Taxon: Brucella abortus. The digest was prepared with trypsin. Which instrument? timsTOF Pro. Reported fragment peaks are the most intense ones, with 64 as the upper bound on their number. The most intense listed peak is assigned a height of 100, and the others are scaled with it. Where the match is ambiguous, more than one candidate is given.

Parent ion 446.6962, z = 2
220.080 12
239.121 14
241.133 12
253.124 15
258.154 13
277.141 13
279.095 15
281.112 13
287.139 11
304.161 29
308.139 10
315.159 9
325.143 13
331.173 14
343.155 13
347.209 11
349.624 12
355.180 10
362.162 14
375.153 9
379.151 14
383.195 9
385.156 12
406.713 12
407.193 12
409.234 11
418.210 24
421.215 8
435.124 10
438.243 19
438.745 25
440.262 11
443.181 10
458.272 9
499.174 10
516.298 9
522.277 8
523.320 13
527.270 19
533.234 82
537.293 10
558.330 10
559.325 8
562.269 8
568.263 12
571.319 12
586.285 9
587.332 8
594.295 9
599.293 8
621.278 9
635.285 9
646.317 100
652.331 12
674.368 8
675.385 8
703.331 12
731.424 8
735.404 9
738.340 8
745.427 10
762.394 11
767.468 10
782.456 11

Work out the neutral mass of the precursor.
The neutral mass is 891.378 Da, from (m/z − 1.00728) × 2.

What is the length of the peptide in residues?
7 amino acid residues.

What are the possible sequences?
DMIDNER
Conf.: 0.98

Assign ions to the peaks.
y2-NH3 = 287.139, y2 = 304.161, y3 = 418.210, y4 = 533.234, y5 = 646.317

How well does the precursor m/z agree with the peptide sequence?
The calculated m/z equals 446.6951; accordingly, the error equals +2.5 ppm.

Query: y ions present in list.
y2, y3, y4 and y5.

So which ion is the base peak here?
For m/z 646.317, the assignment is y5: the last 5 residues (IDNER), charge 1+.

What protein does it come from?
Uncharacterized protein (BruAb1_0901, Q57DL8), residues 193 to 199.